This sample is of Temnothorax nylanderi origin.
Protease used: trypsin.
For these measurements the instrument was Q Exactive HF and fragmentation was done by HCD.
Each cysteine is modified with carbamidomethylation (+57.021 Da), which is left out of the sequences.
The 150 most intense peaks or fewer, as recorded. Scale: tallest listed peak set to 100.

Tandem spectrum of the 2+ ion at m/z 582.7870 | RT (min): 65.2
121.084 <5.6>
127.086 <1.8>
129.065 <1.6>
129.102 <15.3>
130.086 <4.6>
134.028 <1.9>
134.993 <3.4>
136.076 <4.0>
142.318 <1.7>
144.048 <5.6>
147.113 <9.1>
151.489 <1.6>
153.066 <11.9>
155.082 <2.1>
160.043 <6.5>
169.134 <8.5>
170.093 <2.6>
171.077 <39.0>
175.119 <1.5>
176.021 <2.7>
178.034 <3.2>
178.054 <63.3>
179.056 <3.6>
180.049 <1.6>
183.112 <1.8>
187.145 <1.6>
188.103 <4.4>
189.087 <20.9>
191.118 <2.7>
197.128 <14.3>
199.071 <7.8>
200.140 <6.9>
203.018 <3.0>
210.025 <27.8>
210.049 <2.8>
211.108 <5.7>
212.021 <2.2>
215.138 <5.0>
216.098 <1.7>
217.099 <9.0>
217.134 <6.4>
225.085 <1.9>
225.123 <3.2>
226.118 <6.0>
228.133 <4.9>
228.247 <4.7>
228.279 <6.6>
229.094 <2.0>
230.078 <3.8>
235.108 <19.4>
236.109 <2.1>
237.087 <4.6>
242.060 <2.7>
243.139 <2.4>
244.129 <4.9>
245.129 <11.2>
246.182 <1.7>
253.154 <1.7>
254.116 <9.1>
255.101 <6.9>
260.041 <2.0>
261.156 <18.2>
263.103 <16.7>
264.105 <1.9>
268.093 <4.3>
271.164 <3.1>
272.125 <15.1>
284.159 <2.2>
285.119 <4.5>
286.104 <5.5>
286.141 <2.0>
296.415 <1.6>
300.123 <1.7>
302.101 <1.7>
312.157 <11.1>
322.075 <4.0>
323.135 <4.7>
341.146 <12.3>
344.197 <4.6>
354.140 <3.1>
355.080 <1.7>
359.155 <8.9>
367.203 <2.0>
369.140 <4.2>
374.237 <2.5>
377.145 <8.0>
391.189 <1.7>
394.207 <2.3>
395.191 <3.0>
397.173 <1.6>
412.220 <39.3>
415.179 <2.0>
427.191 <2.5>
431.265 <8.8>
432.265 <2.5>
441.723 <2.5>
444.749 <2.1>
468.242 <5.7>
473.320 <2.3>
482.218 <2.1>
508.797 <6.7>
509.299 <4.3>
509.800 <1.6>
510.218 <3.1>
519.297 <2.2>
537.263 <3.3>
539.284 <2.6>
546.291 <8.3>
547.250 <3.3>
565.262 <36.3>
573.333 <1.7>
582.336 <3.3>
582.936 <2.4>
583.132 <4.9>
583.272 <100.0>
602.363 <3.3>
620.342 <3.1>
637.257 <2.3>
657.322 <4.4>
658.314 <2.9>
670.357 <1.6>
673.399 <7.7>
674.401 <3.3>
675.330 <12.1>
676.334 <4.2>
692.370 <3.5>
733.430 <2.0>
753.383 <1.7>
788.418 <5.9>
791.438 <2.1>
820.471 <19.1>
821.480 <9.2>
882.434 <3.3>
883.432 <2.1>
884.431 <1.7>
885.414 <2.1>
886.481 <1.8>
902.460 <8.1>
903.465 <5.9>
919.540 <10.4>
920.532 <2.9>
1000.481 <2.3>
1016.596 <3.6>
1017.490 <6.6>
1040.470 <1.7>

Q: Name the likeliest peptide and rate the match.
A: FDNLEDGINK
Confidence in the match: strong, 90%
Not ruled out: none close

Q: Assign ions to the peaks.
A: 147.113 = y1; 261.156 = y2; 374.237 = y3; 431.265 = y4; 546.291 = y5; 675.330 = y6; 788.418 = y7; 902.460 = y8; 1017.490 = y9; 263.103 = b2; 377.145 = b3; 129.102 = y1-H2O; 130.086 = y1-NH3; 244.129 = y2-NH3; 657.322 = y6-H2O; 658.314 = y6-NH3; 235.108 = a2; 236.109 = a2 iso1; 264.105 = b2 iso1; 432.265 = y4 iso1; 676.334 = y6 iso1; 903.465 = y8 iso1